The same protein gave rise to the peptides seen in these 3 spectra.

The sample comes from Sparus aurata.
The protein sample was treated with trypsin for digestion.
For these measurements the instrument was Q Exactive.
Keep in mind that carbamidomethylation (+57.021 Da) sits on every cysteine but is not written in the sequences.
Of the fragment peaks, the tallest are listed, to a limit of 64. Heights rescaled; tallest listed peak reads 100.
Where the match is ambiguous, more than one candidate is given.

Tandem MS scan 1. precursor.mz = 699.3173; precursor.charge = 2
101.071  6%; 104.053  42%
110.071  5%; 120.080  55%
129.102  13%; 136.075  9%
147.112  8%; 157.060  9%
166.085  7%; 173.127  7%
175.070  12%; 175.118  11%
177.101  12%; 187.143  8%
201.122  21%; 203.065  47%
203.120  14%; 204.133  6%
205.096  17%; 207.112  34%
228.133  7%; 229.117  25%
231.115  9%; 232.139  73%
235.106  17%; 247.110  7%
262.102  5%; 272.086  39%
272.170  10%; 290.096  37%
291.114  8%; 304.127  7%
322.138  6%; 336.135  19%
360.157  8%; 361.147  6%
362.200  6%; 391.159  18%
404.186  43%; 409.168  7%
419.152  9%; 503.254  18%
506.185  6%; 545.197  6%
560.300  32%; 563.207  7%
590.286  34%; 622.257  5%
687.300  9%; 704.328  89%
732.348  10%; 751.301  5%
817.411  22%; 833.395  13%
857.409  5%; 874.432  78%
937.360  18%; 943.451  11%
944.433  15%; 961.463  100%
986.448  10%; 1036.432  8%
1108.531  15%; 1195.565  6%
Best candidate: SDSFSGINSVGDGR
P(correct): 0.99
Peak annotations: y1 (175.118), y2 (232.139), y4 (404.186), y5 (503.254), y6 (590.286), y7 (704.328), y8 (817.411), y9 (874.432), y10 (961.463), y11 (1108.531), y12 (1195.565), b2 (203.065), b3 (290.096), y7-NH3 (687.300), y9-NH3 (857.409), y10-H2O (943.451), y10-NH3 (944.433), b3-H2O (272.086), b4-H2O (419.152), b5-H2O (506.185), b6-H2O (563.207), a2 (175.070), a3 (262.102), SF-CO internal (207.112), IN internal (228.133), SF internal (235.106), SFS-H2O internal (304.127), SFS internal (322.138), immonium F (120.080)
Probably co-isolated: DLMVGEEASECR [z=2] - b2 (229.117), b3 (360.157), y5 (622.257), y6 (751.301), y8 (937.360), y9 (1036.432)

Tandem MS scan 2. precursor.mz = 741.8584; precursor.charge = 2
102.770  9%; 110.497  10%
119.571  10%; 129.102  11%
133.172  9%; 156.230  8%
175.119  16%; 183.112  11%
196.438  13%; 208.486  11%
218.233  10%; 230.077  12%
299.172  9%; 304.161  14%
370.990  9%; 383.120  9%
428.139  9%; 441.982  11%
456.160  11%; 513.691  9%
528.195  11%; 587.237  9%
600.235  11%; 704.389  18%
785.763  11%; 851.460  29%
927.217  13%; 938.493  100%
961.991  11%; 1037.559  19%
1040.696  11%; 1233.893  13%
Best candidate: ESDNVSFSTLVER
P(correct): 0.99
Peak annotations: y1 (175.119), y2 (304.161), y6 (704.389), y7 (851.460), y8 (938.493), y9 (1037.559), b4-H2O (428.139), b5-NH3 (528.195), DN internal (230.077)

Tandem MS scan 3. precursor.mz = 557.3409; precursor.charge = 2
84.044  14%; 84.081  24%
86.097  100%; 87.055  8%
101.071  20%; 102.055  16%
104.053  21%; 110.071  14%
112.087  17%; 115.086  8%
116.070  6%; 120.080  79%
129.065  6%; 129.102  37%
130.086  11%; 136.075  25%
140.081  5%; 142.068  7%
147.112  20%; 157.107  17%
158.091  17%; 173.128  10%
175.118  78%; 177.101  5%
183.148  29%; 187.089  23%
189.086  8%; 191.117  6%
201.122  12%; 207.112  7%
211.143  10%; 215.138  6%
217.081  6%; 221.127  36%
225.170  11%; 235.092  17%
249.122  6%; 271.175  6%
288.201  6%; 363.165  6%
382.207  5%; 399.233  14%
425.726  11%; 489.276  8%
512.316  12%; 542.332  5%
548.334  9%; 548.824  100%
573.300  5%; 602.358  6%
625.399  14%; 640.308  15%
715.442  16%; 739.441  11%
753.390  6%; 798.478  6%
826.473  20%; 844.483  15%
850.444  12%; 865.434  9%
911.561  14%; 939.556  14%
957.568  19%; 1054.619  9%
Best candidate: RLEIINSLR
P(correct): 0.99
Peak annotations: y1 (175.118), y2 (288.201), y4 (489.276), y5 (602.358), y6 (715.442), y7 (844.483), y8 (957.568), b3 (399.233), b4 (512.316), b5 (625.399), b6 (739.441), b7 (826.473), b8 (939.556), y1-H2O (157.107), y1-NH3 (158.091), y2-NH3 (271.175), b3-NH3 (382.207), a7 (798.478), a8 (911.561), precursor-H2O++ (548.334), precursor-NH3++ (548.824), SL-CO internal (173.128), SL internal (201.122), immonium E-H2O (84.044), immonium L/I (86.097), immonium N (87.055), immonium E (102.055), immonium R-NH3 (112.087)

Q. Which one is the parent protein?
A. glutamine--fructose-6-phosphate transaminase (isomerizing) (GFPT2, A0A671WGV0).

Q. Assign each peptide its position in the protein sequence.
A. ESDNVSFSTLVER (165-177), SDSFSGINSVGDGR (255-268), RLEIINSLR (518-526).

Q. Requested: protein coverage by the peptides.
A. Residues covered: 36; residues in the protein: 696; coverage: 5%.